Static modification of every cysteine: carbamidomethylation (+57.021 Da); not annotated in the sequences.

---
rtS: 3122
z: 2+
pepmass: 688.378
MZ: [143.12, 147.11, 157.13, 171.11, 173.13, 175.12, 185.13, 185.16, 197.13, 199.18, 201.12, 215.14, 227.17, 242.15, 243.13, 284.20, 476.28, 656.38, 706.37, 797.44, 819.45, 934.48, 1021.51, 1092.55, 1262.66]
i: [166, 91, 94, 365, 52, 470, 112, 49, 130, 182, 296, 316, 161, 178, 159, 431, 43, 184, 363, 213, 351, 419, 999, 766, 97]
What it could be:
1) LGLASDLTESTLR, near certain, 99%
Molecular formula: C58H102N16O22
Monoisotopic mass: 1374.7355 Da
Cleavages seen: 9 of 12
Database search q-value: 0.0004
Observed mass: 1374.741 Da
Residues the ladder does not order: T8-E9, S10-L12
Annotated peaks: a2 at 143.12; internal LA-CO at 157.13; b2 at 171.11; y1 at 175.12; internal LA at 185.13; internal LT-H2O at 197.13; internal LT at 215.14; internal GLA at 242.15; b3 at 284.20; y4 at 476.28; y6 at 706.37; y7 at 819.45; y8 at 934.48; y9 at 1021.51; y10 at 1092.55; y12 at 1262.66

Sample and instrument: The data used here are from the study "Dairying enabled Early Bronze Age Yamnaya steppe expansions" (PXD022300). Sample details: organism: Homo sapiens; material: dental calculus (ancient). For digestion, trypsin was used. The instrument was Q Exactive HF.